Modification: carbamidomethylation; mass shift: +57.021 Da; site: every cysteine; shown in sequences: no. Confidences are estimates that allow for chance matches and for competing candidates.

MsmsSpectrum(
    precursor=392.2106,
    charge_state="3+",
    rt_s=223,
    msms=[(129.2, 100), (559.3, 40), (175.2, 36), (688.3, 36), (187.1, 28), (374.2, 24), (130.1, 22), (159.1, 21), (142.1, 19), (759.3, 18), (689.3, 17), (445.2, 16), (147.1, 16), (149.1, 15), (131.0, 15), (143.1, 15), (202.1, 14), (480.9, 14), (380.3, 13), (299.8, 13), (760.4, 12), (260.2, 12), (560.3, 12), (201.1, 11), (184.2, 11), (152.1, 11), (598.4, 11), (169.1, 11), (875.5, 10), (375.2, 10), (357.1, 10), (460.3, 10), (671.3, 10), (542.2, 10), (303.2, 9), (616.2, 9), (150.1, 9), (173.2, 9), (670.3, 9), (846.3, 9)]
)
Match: LTGGSAENAAKR (firm, 99%)
Molecular formula: C47H83N17O18; Calculated mass: 1173.6102 Da; Precursor error: -0.2 ppm; Intensity explained: 48%; Neutral mass: 1173.610 Da
Peak labels: {"152.1": "y2^2", "175.2": "y1", "187.1": "a2", "299.8": "b7-H2O^2", "303.2": "y2", "374.2": "y3", "380.3": "y7^2", "445.2": "y4", "480.9": "y10^2", "542.2": "y5-NH3", "559.3": "y5", "560.3": "y5 M+1", "616.2": "b7", "670.3": "y6-H2O", "671.3": "y6-NH3", "688.3": "y6", "689.3": "y6 M+1", "759.3": "y7", "846.3": "y8"}

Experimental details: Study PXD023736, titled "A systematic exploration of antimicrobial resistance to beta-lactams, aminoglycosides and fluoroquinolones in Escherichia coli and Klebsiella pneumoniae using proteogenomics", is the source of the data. The sample material stems from Escherichia coli. Experimental condition: material: cell pellet; medium: Mueller-Hinton II broth; time: overnight culture. For digestion, trypsin was used. MS2 spectra: HCD, acquired on Orbitrap Fusion Lumos. Fragment masses are of low resolution, good to about 0.5 m/z.